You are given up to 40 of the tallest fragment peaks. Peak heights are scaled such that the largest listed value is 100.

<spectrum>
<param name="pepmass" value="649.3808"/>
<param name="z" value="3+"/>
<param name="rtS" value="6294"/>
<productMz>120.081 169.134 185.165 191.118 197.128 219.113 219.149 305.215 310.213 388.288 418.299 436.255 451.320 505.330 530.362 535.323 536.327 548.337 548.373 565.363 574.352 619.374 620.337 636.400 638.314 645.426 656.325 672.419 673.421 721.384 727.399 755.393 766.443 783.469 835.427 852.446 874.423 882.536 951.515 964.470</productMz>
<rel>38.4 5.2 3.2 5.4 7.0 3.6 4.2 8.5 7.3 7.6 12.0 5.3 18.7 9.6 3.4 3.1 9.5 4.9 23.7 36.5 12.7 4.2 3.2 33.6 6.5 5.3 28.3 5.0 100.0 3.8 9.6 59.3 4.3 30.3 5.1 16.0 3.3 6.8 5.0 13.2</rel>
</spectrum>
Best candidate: (tmtpro)-LSC(triox)VPVLVFANK(tmtpro)
Confidence: 0.90
Alternative assignments: none
Calculated monoisotopic mass: 1945.1204 Da
Mass error: +0.1 ppm
Share of listed intensity explained: 63%
Bonds covered: 11 of 11
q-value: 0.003
Source protein: ADP-ribosylation factor-like protein 3 (Arl3, P37996)
Protein positions: 116-127
Protein's organism: Rattus norvegicus
Precursor neutral mass: 1945.121 Da
Residues the ladder does not order: none
Fragment annotation:
120.081 imm. F
169.134 int VP-28
191.118 int FA-28
197.128 int VP
219.113 int FA
305.215 cleaved tag
310.213 int PVL
418.299 b1
451.320 y1
505.330 b2
548.337 y2-17
565.363 y2
619.374 y3-17
636.400 y3
638.314 b3-18
656.325 b3
727.399 a4
755.393 b4
766.443 y4-17
783.469 y4
852.446 b5
882.536 y5
951.515 b6

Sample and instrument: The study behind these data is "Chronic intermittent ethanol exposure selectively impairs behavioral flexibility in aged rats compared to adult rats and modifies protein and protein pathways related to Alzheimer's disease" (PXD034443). The sample under study is from Rattus norvegicus. Recorded for this sample: material: hippocampus; time: aged (70 weeks old at start); tmt mix: ethanol gavage and water gavage rats; fraction: 20. Protease: trypsin. Data acquired on Q Exactive HF.